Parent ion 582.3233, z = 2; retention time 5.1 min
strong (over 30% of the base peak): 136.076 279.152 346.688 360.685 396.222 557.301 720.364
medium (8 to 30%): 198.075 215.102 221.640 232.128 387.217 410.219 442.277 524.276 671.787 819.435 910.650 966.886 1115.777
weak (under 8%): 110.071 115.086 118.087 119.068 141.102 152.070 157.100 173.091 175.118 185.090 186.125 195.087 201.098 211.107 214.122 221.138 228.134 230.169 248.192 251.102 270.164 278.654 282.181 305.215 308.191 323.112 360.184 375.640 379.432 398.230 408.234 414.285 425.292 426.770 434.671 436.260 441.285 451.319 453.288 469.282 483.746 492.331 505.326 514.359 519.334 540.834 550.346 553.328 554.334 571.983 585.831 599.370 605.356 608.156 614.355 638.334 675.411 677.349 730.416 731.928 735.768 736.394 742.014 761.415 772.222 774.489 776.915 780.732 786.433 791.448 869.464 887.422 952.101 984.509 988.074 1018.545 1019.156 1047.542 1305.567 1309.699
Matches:
* (tmtpro)-HDYVLNV [0.99]
Mods: a TMTpro tag on the N-terminus; Molecular formula: C47[13C]7H83N11[15N]2O15; Calculated mass: 1162.6307 Da; Share of listed intensity explained: 26%; Protein: Carbonic anhydrase 5B, mitochondrial (CA5B, Q9Y2D0); Position in protein: 298-304; Species: Homo sapiens; Precursor neutral mass: 1162.632 Da; Termini: one end was not made by the enzyme; Order not fixed by the main ion series: none
Fragment assignments: Imm-H 110.071, y1 118.087, Imm-Y 136.076, y2-NH3 215.102, y2 232.128, whole tag 305.215, b4 2+ 410.219, a1 414.285, b1 442.277, b2 557.301, b3 720.364, b4 819.435

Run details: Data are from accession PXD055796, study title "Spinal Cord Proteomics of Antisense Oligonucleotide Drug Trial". The origin of the sample is Homo sapiens. Sample details: run type: fraction series; material: spinal cord tissue; extract: high-pH reversed-phase peptide fraction; fraction: 62. Peptides were generated by digestion with trypsin. Peptides were fragmented with HCD and the spectra were recorded on Orbitrap Astral.